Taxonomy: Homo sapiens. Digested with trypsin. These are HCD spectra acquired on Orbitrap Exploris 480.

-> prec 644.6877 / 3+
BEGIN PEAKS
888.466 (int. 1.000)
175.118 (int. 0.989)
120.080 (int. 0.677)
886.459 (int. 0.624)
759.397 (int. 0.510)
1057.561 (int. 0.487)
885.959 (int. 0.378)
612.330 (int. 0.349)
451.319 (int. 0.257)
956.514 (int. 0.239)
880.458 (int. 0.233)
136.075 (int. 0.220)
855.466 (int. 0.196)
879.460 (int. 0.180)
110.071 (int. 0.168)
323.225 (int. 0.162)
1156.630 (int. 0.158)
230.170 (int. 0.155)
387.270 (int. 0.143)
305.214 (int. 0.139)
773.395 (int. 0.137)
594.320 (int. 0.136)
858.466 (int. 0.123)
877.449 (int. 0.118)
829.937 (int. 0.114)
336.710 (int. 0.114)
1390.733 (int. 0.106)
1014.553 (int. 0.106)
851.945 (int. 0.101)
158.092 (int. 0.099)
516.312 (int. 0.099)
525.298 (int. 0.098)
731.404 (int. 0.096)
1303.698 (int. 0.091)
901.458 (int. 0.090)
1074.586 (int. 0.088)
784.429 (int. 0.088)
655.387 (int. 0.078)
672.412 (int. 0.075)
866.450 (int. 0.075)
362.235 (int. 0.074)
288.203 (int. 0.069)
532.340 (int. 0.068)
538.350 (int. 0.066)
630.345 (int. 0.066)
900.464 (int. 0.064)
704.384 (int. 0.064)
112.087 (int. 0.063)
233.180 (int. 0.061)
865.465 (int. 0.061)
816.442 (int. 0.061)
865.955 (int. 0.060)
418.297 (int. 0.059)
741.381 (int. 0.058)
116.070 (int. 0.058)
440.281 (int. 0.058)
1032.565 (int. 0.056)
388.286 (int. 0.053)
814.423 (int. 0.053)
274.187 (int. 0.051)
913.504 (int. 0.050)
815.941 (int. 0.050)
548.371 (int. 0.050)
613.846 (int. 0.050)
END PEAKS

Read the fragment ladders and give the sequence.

With m/z 644.6877 and charge 3+, the precursor has a neutral mass of 1931.041 Da.

In the y series, reading runs from the C-terminus and begins at water plus a proton (19.018):
y1 175.118: +156.100 = R
y2 274.187: +99.069 = V
y3 387.270: +113.083 = L/I
y4 516.312: +129.042 = E
y5 672.412: +156.100 = R
y? 1074.586: +402.174 = an unassigned stretch
Remainder from the last y ion to MH+: 857.46 = an unassigned stretch

The b ions, taken from the N-terminus, build up from a proton (1.007):
b1 362.235: +361.228 = G with the terminal +304.21
b2 525.298: +163.063 = Y
b3 612.330: +87.032 = S
b4 759.397: +147.067 = F
b5 858.466: +99.069 = V

So far the sequence reads [TMTpro]-GYSFV[402.174 Da]RELVR, with masses in place of the unread parts. Each L may be isoleucine.

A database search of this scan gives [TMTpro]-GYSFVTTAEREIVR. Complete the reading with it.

- TTAE: calculated 402.175, observed 402.174
Total: 1931.044 Da calculated, 1931.041 Da from the precursor.

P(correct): 0.99
Ion assignments: 175.118 = y1, 120.080 = immonium F, 759.397 = b4, 1057.561 = y9-NH3, 612.330 = b3, 956.514 = y8-NH3, 136.075 = immonium Y, 855.466 = y7-NH3, 1156.630 = y10-NH3, 387.270 = y3, 305.214 = cleaved tag, 773.395 = b11²⁺, 594.320 = b3-H2O, 858.466 = b5, 829.937 = b12²⁺, 336.710 = y5²⁺, 1390.733 = y12-NH3, 158.092 = y1-NH3, 516.312 = y4, 525.298 = b2, 731.404 = a4, 1303.698 = y11-NH3, 1074.586 = y9, 784.429 = y6-NH3, 655.387 = y5-NH3, 672.412 = y5, 362.235 = b1, 704.384 = y12²⁺, 112.087 = immonium R-NH3, 741.381 = b4-H2O, 274.187 = y2